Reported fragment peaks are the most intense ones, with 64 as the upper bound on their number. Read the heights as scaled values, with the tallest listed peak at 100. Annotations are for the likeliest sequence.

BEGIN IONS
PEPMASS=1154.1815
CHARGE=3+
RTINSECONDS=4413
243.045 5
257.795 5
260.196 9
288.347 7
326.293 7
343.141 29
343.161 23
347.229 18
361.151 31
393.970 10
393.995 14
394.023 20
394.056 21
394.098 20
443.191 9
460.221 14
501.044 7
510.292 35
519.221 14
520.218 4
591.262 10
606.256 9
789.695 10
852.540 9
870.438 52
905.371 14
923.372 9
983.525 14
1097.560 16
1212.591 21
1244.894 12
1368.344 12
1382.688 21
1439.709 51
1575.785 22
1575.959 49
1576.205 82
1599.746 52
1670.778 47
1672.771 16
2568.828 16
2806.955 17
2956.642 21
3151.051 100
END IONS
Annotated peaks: 260.196 [y2+]; 343.141 [b3-H2O+]; 343.161 [internal LDN]; 347.229 [y3+]; 361.151 [b3+]; 460.221 [b4+]; 510.292 [y4+]; 519.221 [internal PSGNY]; 591.262 [b5+]; 870.438 [y7+]; 905.371 [b8-H2O+]; 923.372 [b8+]; 983.525 [y8+]; 1097.560 [y9+]; 1212.591 [y10+]; 1382.688 [y12+]; 1439.709 [y13+]; 1599.746 [y14+]; 1670.778 [y15+]
Interpretation: SSWVMTC[+57.0215]AYSPSGNYVAC[+57.0215]GGLDNIC[+57.0215]SIYSLK
P(correct): 99%
Modifications: carbamidomethylation on C7, carbamidomethylation on C18 and carbamidomethylation on C25
Molecular formula: C149H226N38O49S4
Monoisotopic mass: 3459.5244 Da
Protein match: Guanine nucleotide-binding protein subunit beta (G4VA12)
Organism: Schistosoma mansoni
Precursor neutral mass: 3459.523 Da
Order not fixed by the main ion series: S1-W3, T6-A8, Y9-V16, G20-L21, C25-I27, L30-K31

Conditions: Organism of origin: Schistosoma mansoni. The sample: material: esophageal fragment; time: adult, 45 days after mouse infection. Digestion was done with trypsin.